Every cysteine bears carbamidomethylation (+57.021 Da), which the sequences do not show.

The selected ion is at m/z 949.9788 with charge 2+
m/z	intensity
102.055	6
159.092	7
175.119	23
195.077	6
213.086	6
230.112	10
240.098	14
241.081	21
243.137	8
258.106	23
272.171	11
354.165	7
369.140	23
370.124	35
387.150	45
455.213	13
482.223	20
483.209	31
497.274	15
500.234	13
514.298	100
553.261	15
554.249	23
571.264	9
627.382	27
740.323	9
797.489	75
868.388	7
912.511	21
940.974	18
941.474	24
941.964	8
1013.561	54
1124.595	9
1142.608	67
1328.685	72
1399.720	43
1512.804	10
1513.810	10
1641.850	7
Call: QEELAWETDGLLPLER
Probability: 99%
PTMs: none; Chemical formula: C84H131N21O29; Calculated mass: 1897.9422 Da; Precursor mass error: +0.5 ppm; Matched intensity: 93%; Bond coverage: 11 of 15; Observed mass: 1897.943 Da
Fragment matches:
102.055	6	imm. E
159.092	7	imm. W
175.119	23	y1
195.077	6	?
213.086	6	?
230.112	10	a2
240.098	14	b2-H2O
241.081	21	b2-NH3
243.137	8	?
258.106	23	b2
272.171	11	?
354.165	7	?
369.140	23	b3-H2O
370.124	35	b3-NH3
387.150	45	b3
455.213	13	?
482.223	20	b4-H2O
483.209	31	b4-NH3
497.274	15	y4-NH3
500.234	13	b4
514.298	100	y4
553.261	15	b5-H2O
554.249	23	b5-NH3
571.264	9	?
627.382	27	y5
740.323	9	b6-NH3
797.489	75	y7
868.388	7	b7-H2O
912.511	21	y8
940.974	18	precursor-H2O²⁺
941.474	24	precursor-H2O²⁺+i
941.964	8	?
1013.561	54	y9
1124.595	9	y10-H2O
1142.608	67	y10
1328.685	72	y11
1399.720	43	y12
1512.804	10	y13
1513.810	10	y13+i
1641.850	7	y14

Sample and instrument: Sample conditions: run type: standard. Fragment ions were generated by HCD. Material: synthetic peptides.